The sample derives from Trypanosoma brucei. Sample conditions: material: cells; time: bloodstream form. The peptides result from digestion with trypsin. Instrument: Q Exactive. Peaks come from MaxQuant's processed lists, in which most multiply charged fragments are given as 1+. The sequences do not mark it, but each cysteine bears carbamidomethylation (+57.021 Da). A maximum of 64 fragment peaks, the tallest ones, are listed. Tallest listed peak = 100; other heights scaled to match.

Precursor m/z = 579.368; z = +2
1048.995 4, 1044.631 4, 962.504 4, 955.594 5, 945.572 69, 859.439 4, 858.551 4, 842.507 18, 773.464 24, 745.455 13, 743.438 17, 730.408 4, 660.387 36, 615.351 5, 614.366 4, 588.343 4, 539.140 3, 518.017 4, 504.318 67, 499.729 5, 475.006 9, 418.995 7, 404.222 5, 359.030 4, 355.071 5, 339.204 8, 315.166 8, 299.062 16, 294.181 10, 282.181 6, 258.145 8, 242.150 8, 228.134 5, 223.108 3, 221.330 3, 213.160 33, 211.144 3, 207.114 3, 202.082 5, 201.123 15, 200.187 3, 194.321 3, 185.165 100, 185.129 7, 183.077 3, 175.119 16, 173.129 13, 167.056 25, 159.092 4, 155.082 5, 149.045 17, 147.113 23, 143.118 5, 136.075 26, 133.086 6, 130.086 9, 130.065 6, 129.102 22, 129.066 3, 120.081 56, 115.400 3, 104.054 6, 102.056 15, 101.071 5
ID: LVSLLQPLFK
Assignment confidence: 0.99
Modifications: none
Formula: C57H96N12O13
Intensity explained: 56%
From protein: arginine--tRNA ligase (Tb11.46.0008, Q386W0)
Position in protein: 376-385
Protein's organism: Trypanosoma brucei
Stretches of unproven order: L5-Q6, P7-L8
Labelled peaks: y1 = 147.113; y2 = 294.181; y4 = 504.318; y6 = 745.455; y7 = 858.551; y8 = 945.572; y9 = 1044.631; b2 = 213.160; y1-H2O = 129.102; y1-NH3 = 130.086; y5-NH3 = 615.351; b3-H2O = 282.181; a2 = 185.165; internal SL-CO = 173.129; internal SL = 201.123; internal PL = 211.144; internal LQ = 242.150; internal LQP = 339.204; immonium Q = 101.071; immonium F = 120.081